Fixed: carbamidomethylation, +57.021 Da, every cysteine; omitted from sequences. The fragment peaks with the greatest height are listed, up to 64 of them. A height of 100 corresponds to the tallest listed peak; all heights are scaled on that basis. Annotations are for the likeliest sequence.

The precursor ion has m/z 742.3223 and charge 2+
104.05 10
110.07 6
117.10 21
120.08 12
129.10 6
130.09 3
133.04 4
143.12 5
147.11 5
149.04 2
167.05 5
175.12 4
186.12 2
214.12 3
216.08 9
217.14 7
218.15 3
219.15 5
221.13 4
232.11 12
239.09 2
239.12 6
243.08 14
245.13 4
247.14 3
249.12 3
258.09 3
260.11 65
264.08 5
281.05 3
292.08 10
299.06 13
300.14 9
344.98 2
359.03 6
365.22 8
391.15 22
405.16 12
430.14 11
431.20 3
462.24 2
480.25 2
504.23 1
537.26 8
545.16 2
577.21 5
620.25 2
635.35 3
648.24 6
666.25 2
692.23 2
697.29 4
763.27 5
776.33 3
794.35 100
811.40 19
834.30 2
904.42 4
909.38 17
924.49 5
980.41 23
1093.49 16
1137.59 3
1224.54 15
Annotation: immonium M (104.05); immonium F (120.08); y1-H2O (129.10); y1-NH3 (130.09); immonium C(cam) (133.04); y1 (147.11); internal-ML-CO (217.14); y2 (218.15); a2 (232.11); internal-ML (245.13); internal-PC (258.09); b2 (260.11); internal-CM-CO (264.08); internal-CM (292.08); y3 (365.22); b3 (391.15); internal-CML (405.16); internal-DPCG (430.14); internal-MLAD (431.20); y4-H2O (462.24); y4 (480.25); b4 (504.23); y5 (537.26); internal-PCGDF (577.21); internal-PCGDFA (648.24); y6 (697.29); y7-H2O (776.33); y7 (794.35); y8 (909.38); y9 (980.41); y10 (1093.49); y11 (1224.54)
Peptide call: VCMLADPCGDFAK
ID confidence: 0.99
Other candidates: none
Chemical formula: C62H98N16O20S3
Mass error: -0.3 ppm
Intensity explained: 70%

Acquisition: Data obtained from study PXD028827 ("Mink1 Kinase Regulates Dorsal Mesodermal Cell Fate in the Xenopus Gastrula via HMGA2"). The sample comes from Xenopus tropicalis. Conditions of this sample: material: whole embryo lysate, soluble fraction; genotype: mink1 crispant; treatment: Cas9 with mink1 sgRNA injection; time: stage 10. Instrument of acquisition: LTQ Orbitrap Elite.